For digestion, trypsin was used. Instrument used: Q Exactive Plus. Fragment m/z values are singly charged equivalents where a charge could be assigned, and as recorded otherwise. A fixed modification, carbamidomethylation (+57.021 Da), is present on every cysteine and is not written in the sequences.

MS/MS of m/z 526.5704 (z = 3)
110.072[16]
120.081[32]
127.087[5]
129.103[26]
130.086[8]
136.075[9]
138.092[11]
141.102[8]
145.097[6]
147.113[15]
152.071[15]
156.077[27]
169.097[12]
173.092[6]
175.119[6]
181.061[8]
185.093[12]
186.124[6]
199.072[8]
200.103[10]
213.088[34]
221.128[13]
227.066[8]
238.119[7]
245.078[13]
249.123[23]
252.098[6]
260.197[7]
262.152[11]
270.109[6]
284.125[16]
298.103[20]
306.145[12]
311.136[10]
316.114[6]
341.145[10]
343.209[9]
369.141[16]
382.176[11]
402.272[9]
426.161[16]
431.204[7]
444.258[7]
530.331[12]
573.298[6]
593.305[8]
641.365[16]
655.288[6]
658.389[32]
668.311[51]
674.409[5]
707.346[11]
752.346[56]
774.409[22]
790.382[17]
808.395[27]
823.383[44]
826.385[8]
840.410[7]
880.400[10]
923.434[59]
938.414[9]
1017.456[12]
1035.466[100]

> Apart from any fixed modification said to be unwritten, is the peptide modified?
No reportable modification.

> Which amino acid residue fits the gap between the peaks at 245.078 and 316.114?
For a gap of 71.036, the match is alanine (A), with residue mass 71.037.

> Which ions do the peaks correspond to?
y1 +H	156.077
y3 +FQ	431.204
y5 +SH	655.288
y6 +P	752.346
y7 +A	823.383
y8 +D	938.414
y9 +P	1035.466
b2 +ED	245.078
b3 +A	316.114
y9-H2O	1017.456
b2-H2O	227.066
b3-H2O	298.103
b4-H2O	369.141
b5-H2O	426.161
int(AAG)	200.103
int(PDA)	284.125
imm(H)	110.072
imm(F)	120.081

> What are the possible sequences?
EDAAGVPDAPSHFQH
Posterior probability: 99%
Close rivals: none found

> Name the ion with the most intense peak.
m/z 1035.466 corresponds to y9, i.e. the last 9 residues (PDAPSHFQH), charge 1+.

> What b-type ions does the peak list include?
b2 and b3.

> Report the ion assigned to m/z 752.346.
The ion observed at m/z 752.346 is y6. It represents the last 6 residues (PSHFQH), charge 1+.

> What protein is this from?
Cell envelope biogenesis protein OmpA (BKM63_04650, A0A1J7CPQ2), residues 194 to 208.